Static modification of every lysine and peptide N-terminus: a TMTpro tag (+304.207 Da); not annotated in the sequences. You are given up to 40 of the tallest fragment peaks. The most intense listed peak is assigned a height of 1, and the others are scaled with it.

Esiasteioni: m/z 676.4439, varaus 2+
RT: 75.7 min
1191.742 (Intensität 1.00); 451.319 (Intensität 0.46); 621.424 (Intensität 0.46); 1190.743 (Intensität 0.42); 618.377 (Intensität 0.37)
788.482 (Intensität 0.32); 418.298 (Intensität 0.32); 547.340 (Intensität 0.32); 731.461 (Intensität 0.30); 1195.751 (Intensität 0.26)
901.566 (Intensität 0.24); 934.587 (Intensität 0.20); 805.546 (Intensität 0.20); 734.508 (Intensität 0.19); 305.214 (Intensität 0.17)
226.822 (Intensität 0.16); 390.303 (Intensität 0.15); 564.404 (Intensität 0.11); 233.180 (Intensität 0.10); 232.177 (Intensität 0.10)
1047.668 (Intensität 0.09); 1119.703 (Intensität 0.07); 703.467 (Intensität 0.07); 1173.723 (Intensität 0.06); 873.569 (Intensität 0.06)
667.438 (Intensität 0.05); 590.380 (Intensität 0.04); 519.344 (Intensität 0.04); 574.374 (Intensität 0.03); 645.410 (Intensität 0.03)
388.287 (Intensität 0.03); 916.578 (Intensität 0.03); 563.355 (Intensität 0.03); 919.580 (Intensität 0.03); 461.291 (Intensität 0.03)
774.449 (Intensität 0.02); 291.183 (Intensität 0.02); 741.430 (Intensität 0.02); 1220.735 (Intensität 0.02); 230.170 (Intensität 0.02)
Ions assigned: 451.319 [y1], 564.404 [y2], 621.424 [y3], 734.508 [y4], 805.546 [y5], 934.587 [y6], 418.298 [b1], 547.340 [b2], 618.377 [b3], 731.461 [b4], 788.482 [b5], 901.566 [b6], 916.578 [y6-18], 390.303 [a1], 519.344 [a2], 590.380 [a3], 703.467 [a4], 873.569 [a6], 667.438 [p-18(2+)], 305.214 [tag ion]
Proposed sequence: LEALGIK
Confidence: near certain, 99%
Theoretical neutral mass: 1350.8732 Da; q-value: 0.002; Species: Bdellovibrio bacteriovorus; Measured neutral mass: 1350.873 Da

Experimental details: Peptides were produced with trypsin as the protease. Analysis was carried out on Orbitrap Fusion Lumos.